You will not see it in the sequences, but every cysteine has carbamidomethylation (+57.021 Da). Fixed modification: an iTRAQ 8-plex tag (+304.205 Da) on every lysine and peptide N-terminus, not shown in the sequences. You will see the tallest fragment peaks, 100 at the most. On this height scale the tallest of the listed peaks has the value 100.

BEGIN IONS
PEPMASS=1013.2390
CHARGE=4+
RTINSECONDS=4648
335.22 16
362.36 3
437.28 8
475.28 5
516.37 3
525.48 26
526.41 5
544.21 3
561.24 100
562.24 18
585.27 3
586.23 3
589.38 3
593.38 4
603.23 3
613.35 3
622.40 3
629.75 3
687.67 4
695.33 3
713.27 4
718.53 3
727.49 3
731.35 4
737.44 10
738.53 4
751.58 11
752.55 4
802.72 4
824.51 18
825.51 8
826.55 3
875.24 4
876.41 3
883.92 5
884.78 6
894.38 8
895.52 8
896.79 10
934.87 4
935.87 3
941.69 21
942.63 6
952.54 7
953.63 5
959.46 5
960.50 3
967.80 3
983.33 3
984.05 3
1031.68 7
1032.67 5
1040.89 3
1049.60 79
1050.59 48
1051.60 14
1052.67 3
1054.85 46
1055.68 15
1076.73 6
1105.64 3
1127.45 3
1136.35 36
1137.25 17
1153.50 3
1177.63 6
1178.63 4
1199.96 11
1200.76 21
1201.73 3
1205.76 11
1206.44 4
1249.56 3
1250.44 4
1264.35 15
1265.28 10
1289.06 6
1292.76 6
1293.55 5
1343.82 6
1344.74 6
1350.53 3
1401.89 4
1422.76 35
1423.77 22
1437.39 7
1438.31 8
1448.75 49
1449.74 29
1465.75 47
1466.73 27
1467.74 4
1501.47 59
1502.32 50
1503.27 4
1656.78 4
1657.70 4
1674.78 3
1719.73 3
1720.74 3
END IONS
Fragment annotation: 1049.60 (y11), 1501.47 (b19²⁺), 1050.59 (y11 isotope), 1054.85 (b12²⁺), 1136.35 (b13²⁺), 525.48 (y11²⁺), 941.69 (b10²⁺), 824.51 (y8), 1264.35 (b15²⁺), 737.44 (y7), 437.28 (y3), 825.51 (y8 isotope), 1437.39 (b18²⁺), 952.54 (y10), 1177.63 (y12), 953.63 (y10 isotope), 1178.63 (y12 isotope), 738.53 (y7 isotope), 593.38 (y5), 1401.89 (b17²⁺), 727.49 (b3)
Assignment: FCDVKDETYDLLYQQCDAQPGASGSGVYVR
Certainty: 0.99
Alternatives: none
Modified residues: only the fixed ones
Elemental formula: C162[13C]14H269N45[15N]2O58S2
Calculated monoisotopic mass: 4048.9396 Da
Explained intensity: 36%
Order not shown by the fragments: F1-D3, V4-D10, C16-D17, G21-A22, G24-S25, G26-V27, Y28-R30

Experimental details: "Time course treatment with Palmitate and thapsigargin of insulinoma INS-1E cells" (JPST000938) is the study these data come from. Sample species: Rattus rattus. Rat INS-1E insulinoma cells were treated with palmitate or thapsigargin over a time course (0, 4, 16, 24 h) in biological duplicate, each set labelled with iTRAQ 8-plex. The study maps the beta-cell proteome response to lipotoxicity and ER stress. The sample: material: INS-1E insulinoma cells; strain: INS-1E. Enzyme: trypsin. Which instrument and fragmentation? LTQ Orbitrap Velos and CID. The fragment scans are low resolution (about ±0.5 m/z).